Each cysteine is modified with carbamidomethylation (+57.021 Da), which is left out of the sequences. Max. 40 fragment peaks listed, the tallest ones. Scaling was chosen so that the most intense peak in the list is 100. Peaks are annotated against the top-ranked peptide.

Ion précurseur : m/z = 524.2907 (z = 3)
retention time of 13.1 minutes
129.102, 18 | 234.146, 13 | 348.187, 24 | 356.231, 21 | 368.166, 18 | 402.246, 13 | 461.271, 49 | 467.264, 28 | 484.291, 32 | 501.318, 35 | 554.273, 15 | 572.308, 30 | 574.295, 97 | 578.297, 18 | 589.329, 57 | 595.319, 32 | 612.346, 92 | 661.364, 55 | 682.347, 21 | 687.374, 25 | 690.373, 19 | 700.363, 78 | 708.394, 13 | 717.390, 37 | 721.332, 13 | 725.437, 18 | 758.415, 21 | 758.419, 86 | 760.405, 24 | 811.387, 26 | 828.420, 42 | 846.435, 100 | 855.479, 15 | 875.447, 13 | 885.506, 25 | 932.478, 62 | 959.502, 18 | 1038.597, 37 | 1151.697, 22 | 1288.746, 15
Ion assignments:
  234.146 y2 +SK
  348.187 y3 +N
  461.271 y4 +L
  589.329 y5 +Q
  717.390 y6 +Q
  846.435 y7 +E
  959.502 y8 +L
  356.231 b3 +KQV
  484.291 b4 +Q
  612.346 b5 +Q
  725.437 b6 +L
  129.102 y1-H2O
  572.308 y5-NH3
  700.363 y6-NH3
  828.420 y7-H2O
  467.264 b4-NH3
  595.319 b5-NH3
  708.394 b6-NH3
Leading candidate: KQVQQLEQQLNSK (confidence 99%)
Modified residues: none | Chemical formula: C66H115N21O23 | Share of listed intensity explained: 51% | Measured neutral mass: 1569.850 Da | Residues the ladder does not order: K1-V3, S12-K13

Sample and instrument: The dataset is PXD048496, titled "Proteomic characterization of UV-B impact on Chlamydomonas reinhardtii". Sample origin: Chlamydomonas reinhardtii. Experimental condition: material: cells, membrane-enriched pellet; treatment: control (UV-B blocked); time: 16 h; medium: High Salt Medium. Digested with trypsin. Instrument used: Q Exactive HF.